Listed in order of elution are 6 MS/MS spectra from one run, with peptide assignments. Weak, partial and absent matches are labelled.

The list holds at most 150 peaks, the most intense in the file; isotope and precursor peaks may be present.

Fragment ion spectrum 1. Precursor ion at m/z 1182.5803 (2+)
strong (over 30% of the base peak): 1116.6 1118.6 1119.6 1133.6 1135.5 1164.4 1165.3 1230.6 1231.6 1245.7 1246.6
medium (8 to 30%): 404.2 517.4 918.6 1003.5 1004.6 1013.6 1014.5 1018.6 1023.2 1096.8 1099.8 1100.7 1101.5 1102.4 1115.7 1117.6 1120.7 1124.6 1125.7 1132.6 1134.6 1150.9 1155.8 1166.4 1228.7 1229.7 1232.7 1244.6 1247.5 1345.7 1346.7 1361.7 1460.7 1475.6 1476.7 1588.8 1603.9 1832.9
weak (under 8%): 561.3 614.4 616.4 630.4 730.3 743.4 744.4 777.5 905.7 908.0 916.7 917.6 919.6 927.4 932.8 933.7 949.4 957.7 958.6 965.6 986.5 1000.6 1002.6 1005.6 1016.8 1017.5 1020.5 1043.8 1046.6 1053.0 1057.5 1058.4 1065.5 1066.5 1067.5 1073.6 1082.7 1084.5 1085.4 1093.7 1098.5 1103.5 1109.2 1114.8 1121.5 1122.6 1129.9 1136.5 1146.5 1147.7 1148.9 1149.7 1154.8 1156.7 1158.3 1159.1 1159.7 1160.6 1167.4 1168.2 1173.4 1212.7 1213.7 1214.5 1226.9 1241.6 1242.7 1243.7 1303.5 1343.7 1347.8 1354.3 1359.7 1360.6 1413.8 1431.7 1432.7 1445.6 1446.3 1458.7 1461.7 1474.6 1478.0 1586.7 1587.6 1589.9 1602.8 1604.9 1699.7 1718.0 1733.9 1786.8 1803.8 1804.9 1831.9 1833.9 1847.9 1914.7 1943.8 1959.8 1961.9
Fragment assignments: 1018.6 y8, 1460.7 y12, 1017.5 b9, 1475.6 b13, 1603.9 b14, 1831.9 b16, 1959.8 b17, 743.4 y6-H2O, 1458.7 b13-NH3, 1586.7 b14-NH3, 1461.7 y12 M+1, 1587.6 b14-NH3 M+1, 1604.9 b14 M+1
Hits: {"SNSELEDEILCLEKDLKEEK": "tentative, 50%", "SNSELEDEICLLEKDLKEEK": "doubtful, 20%", "something else": "doubtful, 30%"}

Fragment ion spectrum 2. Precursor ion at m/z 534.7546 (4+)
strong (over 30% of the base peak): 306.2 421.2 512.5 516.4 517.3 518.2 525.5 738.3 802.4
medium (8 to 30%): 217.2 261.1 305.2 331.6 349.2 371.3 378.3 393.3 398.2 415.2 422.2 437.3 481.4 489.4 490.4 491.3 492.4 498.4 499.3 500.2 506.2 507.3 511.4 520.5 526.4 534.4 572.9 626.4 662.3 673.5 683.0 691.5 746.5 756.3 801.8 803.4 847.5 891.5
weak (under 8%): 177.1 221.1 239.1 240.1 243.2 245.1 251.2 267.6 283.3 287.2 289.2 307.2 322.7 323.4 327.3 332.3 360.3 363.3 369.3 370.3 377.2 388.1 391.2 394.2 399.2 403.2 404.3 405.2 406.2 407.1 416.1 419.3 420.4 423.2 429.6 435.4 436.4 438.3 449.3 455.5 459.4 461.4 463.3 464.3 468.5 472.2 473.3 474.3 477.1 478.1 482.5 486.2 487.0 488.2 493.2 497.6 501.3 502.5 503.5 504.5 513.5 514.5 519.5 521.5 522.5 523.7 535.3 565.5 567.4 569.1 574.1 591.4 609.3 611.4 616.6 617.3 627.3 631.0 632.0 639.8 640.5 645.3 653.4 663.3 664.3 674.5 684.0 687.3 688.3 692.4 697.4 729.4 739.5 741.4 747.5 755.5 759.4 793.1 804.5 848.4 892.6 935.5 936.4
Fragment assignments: 306.2 y2, 421.2 y3, 662.3 y5, 691.5 y11 2+, 756.3 y12 2+, 398.2 b3, 511.4 b4, 626.4 b5, 755.5 b6, 378.3 b6 2+, 673.5 b11 2+, 738.3 b12 2+, 801.8 b13 2+, 572.9 b14 3+, 517.3 y4-NH3, 422.2 y3 M+1, 518.2 y4-NH3 M+1, 627.3 b5 M+1, 663.3 y5 M+1
Hits: {"HFILDECDKMLEQLDMR": "fairly confident, 90%"}
From protein: Spliceosome RNA helicase DDX39B (DDX39B, Q13838); Position in protein: 192-208

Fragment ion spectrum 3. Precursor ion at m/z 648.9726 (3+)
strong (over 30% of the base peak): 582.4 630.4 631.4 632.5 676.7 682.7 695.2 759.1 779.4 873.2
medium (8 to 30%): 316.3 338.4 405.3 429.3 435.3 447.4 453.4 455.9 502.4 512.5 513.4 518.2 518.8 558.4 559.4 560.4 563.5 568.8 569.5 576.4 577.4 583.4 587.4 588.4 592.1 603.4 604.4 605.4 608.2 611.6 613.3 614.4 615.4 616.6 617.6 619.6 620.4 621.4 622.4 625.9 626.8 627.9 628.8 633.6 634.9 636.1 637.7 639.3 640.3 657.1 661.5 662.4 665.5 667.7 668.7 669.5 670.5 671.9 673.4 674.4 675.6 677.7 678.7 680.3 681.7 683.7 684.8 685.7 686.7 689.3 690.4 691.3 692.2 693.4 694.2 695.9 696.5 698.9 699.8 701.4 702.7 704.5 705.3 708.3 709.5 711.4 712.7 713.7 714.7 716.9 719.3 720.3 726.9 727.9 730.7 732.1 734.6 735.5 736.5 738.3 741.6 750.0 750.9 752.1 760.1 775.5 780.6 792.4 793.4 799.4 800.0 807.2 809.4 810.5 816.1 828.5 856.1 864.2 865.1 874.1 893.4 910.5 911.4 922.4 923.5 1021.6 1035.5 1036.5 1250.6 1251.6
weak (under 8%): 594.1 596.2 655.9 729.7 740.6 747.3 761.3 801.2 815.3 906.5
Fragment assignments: 338.4 y2, 453.4 y3, 582.4 y4, 695.2 y5, 809.4 y6, 910.5 y7, 512.5 y8 2+, 759.1 y12 2+, 815.3 y13 2+, 873.2 y14 2+, 316.3 b3, 429.3 b4, 576.4 b5, 690.4 b6, 922.4 b8, 1035.5 b9, 1250.6 b11, 625.9 b11 2+, 682.7 b12 2+, 747.3 b13 2+, 583.4 y4 M+1, 810.5 y6 M+1, 911.4 y7 M+1, 923.5 b8 M+1, 1036.5 b9 M+1, 1251.6 b11 M+1
Hits: {"SLDLFNCEITNLEDYR": "fairly confident, 90%"}
From protein: Acidic leucine-rich nuclear phosphoprotein 32 family member E (ANP32E, Q9BTT0); Position in protein: 117-132

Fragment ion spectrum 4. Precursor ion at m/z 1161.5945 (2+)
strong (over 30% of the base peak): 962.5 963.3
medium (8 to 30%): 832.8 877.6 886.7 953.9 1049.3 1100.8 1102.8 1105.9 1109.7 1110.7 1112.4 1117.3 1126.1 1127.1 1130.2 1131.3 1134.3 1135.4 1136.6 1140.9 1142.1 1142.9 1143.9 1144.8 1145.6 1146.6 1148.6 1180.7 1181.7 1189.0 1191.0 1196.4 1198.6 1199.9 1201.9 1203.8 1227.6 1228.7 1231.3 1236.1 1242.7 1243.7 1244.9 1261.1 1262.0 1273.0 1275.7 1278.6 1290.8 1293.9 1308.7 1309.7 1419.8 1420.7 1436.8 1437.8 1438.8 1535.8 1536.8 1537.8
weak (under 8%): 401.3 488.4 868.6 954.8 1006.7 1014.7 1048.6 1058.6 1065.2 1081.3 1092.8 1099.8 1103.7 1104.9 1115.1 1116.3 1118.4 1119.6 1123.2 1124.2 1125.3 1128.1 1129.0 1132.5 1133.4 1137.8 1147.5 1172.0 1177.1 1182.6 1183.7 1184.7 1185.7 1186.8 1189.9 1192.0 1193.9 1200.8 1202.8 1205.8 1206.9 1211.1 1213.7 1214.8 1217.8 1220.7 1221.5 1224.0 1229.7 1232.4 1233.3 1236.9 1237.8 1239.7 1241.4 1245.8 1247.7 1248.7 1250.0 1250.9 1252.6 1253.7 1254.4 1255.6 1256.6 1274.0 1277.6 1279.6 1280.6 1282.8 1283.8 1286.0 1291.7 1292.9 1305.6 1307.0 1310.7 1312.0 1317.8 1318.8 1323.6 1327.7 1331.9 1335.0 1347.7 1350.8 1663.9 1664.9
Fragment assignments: 401.3 y3, 877.6 y7, 1109.7 y9, 1180.7 y10, 1308.7 y11, 1436.8 y12, 1535.8 y13, 1663.9 y14, 832.8 y14 2+, 962.5 y16 2+, 886.7 b8, 1014.7 b9, 1213.7 b11, 868.6 b8-H2O, 1181.7 y10 M+1, 1214.8 b11 M+1, 1309.7 y11 M+1, 1437.8 y12 M+1, 1536.8 y13 M+1, 1664.9 y14 M+1
Hits: {"IIGDPYKVQQACEMVMDILR": "fairly confident, 90%"}
From protein: Far upstream element-binding protein 2 (KHSRP, Q92945); Position in protein: 285-304

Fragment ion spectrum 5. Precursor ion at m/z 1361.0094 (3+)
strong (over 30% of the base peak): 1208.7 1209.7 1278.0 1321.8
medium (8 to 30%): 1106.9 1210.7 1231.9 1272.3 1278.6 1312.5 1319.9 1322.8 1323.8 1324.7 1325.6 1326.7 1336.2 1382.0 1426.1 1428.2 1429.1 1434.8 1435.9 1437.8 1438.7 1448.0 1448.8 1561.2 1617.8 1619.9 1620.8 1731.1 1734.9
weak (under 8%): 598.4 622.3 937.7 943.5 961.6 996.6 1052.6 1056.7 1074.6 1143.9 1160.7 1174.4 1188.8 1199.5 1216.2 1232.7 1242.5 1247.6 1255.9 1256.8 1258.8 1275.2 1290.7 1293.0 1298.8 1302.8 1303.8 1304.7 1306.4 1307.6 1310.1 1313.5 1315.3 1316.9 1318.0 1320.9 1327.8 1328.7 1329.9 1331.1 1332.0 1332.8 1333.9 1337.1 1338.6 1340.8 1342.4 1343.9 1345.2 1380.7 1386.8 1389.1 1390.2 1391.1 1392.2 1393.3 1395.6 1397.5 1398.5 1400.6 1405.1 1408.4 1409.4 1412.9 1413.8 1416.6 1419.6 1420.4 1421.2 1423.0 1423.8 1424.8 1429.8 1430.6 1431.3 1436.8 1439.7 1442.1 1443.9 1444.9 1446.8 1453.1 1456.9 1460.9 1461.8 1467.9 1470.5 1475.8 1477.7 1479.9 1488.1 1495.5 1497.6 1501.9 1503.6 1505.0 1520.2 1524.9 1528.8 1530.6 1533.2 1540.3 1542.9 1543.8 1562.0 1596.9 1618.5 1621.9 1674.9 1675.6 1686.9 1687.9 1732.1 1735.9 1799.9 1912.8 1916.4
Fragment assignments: 622.3 y6, 996.6 y9, 1208.7 y11, 1321.8 y12, 1434.8 y13, 1619.9 y15, 1734.9 y16, 1448.0 y26 2+, 1561.2 y28 2+, 1617.8 y29 2+, 1278.0 y35 3+, 961.6 b9, 1074.6 b10, 1302.8 b12, 1231.9 b22 2+, 1303.8 y12-H2O, 1056.7 b10-H2O, 1413.8 b13-NH3, 1209.7 y11 M+1, 1322.8 y12 M+1, 1435.9 y13 M+1, 1620.8 y15 M+1, 1735.9 y16 M+1
Hits: {"SYPGSQLDILIDQGKDDQFLLDGQLLPDNFIAACTEK": "fairly confident, 90%"}
From protein: S-formylglutathione hydrolase (ESD, P10768); Position in protein: 210-246

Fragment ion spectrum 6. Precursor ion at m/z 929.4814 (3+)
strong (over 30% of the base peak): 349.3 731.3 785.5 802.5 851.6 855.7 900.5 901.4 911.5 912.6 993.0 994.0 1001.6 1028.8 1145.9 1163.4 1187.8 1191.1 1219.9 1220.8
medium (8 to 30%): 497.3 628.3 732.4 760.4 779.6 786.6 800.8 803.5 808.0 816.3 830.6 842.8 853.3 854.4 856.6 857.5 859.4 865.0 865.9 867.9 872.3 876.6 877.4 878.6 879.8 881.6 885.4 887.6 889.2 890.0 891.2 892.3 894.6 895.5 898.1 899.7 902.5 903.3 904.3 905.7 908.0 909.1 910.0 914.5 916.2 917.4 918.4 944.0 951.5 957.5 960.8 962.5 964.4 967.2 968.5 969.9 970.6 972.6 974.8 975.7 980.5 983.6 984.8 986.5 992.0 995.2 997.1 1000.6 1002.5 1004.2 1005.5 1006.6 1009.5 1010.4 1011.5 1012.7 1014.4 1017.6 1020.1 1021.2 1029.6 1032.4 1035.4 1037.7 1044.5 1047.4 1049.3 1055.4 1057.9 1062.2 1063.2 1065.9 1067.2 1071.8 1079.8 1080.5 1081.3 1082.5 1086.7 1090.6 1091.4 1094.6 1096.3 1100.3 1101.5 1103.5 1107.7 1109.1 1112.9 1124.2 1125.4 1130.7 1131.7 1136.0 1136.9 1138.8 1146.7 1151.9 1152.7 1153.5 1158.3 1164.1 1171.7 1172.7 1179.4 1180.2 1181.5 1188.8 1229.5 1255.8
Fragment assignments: 349.3 y3, 785.5 y7, 900.5 y8, 1001.6 y9, 1130.7 y10, 1187.8 y11, 993.0 y18 2+, 1028.8 y19 2+, 1145.9 y21 2+, 497.3 b5, 628.3 b6, 731.3 b7, 802.5 b8, 1163.4 b22 2+, 1219.9 b23 2+, 980.5 b10-H2O, 732.4 b7 M+1, 786.6 y7 M+1, 803.5 b8 M+1, 1002.5 y9 M+1, 1131.7 y10 M+1, 1188.8 y11 M+1
Hits: {"ALQIAMCAPVMVELEGETDPLLIAMK": "fairly confident, 90%"}
From protein: DNA-directed RNA polymerases I, II, and III subunit RPABC2 (POLR2F, P61218); Position in protein: 70-95

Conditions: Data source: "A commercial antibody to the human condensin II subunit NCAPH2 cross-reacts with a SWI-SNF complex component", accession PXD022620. The sample originates from Homo sapiens. Sample conditions: extract: on-bead tryptic digest of immunoprecipitate; method: Orbitrap Fusion Lumos, 50 cm C18 column. The proteins had been digested by trypsin. MS/MS fragmentation: CID. Fragment m/z values are accurate only to about 0.5.